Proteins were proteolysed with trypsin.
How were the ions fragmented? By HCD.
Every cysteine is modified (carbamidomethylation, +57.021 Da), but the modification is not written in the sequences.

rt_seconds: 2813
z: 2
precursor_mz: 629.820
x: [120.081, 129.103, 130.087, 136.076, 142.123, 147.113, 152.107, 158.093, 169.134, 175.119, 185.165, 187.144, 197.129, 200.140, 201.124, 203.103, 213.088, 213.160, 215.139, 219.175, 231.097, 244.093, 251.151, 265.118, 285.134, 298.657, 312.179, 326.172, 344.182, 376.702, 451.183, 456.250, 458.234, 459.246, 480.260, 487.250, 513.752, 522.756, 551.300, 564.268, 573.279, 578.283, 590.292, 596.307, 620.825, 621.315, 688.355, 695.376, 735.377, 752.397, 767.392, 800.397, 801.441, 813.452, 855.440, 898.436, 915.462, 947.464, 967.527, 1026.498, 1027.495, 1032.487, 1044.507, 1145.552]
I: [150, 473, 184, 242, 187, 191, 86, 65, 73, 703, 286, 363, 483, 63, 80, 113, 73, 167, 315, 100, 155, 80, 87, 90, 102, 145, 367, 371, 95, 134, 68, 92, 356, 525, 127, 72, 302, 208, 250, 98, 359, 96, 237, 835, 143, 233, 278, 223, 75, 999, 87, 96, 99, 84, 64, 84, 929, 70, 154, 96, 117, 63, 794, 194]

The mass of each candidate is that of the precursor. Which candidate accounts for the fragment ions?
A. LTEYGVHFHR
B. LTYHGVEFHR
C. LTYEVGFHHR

Pick A, LTEYGVHFHR.

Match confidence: firm, 99%
Matched peaks:
120.081 immonium F
136.076 immonium Y
158.093 y1-NH3
175.119 y1
187.144 a2
197.129 b2-H2O
203.103 internal TE-CO
213.088 internal TE-H2O
215.139 b2
231.097 internal TE
285.134 internal HF
312.179 y2
326.172 b3-H2O
344.182 b3
376.702 y6^2
451.183 internal TEYG
458.234 y7^2
459.246 y3
513.752 y8-H2O^2
522.756 y8^2
564.268 b5
573.279 y9^2
596.307 y4
695.376 y5
735.377 y6-NH3
752.397 y6
800.397 b7
898.436 y7-NH3
915.462 y7
947.464 b8
1026.498 y8-H2O
1027.495 y8-H2O iso1
1044.507 y8
1145.552 y9